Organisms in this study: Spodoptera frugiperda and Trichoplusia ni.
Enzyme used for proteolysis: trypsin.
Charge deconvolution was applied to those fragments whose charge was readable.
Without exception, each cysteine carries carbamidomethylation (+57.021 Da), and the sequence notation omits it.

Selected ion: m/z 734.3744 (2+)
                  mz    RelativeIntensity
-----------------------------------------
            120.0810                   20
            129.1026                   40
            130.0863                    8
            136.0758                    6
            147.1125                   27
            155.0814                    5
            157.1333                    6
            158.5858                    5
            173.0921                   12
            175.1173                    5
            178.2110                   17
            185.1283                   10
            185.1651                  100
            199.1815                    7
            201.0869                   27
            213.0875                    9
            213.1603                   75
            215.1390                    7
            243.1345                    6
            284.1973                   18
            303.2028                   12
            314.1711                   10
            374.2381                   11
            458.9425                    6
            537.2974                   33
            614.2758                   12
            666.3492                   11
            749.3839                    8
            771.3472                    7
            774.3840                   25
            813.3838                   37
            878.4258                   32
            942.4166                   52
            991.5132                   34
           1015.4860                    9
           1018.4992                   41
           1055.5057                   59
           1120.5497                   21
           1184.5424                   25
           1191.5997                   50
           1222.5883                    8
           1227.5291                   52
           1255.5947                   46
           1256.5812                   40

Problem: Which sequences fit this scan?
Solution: VLAELEM[+15.9949]EYAGVK
Probability correct: 0.99
Competing matches: nothing close

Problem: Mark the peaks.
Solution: 129.1026 [y1-H2O], 130.0863 [y1-NH3], 136.0758 [imm Y], 147.1125 [y1], 157.1333 [internal LA-CO], 173.0921 [internal AE-CO], 185.1283 [internal LA], 185.1651 [a2], 201.0869 [internal AE], 213.1603 [b2], 215.1390 [internal EL-CO], 243.1345 [internal EL], 284.1973 [b3], 303.2028 [y3], 314.1711 [internal LAE], 374.2381 [y4], 537.2974 [y5], 666.3492 [y6], 749.3839 [y7-CH4SO], 813.3838 [y7], 878.4258 [y8-CH4SO], 942.4166 [y8], 991.5132 [y9-CH4SO], 1055.5057 [y9], 1120.5497 [y10-CH4SO], 1184.5424 [y10], 1222.5883 [b11], 1255.5947 [y11]

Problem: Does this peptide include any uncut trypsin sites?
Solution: It has none.

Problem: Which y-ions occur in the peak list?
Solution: y1, y3, y4, y5, y6, y7, y8, y9, y10 and y11.

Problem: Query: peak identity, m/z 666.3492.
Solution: Peak at m/z 666.3492, assigned y6: the last 6 residues (EYAGVK), charge 1+.

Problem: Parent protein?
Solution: Eukaryotic translation initiation factor 5B (LOC113507680, A0A7E5X1N7, Trichoplusia ni), residues 173 to 185.